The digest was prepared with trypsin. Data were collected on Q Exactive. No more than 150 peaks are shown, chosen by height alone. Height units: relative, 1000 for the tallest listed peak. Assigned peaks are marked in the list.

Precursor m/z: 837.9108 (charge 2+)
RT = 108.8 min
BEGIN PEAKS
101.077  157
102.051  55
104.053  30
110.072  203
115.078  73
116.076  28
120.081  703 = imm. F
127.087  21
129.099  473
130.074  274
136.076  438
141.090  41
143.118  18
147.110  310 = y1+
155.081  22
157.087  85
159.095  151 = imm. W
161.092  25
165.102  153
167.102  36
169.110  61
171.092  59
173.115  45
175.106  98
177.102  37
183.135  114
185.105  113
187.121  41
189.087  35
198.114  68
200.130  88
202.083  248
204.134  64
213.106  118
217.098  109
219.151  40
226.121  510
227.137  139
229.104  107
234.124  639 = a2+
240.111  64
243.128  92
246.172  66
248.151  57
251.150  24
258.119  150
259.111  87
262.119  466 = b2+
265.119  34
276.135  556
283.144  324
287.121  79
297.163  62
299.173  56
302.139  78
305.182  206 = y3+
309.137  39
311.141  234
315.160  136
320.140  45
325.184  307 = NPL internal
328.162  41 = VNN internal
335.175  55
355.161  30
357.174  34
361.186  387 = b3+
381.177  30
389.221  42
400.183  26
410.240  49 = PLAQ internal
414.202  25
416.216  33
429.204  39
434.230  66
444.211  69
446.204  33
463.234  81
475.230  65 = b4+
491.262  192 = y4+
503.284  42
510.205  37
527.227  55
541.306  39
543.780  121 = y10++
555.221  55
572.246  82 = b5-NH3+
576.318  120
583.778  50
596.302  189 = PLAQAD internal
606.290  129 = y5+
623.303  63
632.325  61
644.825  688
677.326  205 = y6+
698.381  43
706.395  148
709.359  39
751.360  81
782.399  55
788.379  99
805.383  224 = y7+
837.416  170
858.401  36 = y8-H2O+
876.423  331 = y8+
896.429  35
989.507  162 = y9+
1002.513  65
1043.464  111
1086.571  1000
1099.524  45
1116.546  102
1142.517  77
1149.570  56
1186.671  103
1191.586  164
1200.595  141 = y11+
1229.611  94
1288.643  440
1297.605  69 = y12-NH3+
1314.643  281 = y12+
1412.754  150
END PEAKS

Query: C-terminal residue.
K, lysine.

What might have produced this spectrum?
- NFVNNPLAQADWSAK (90%)

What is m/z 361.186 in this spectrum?
You are looking at b3+ at m/z 361.186, which corresponds to the first 3 residues (NFV), charge 1+.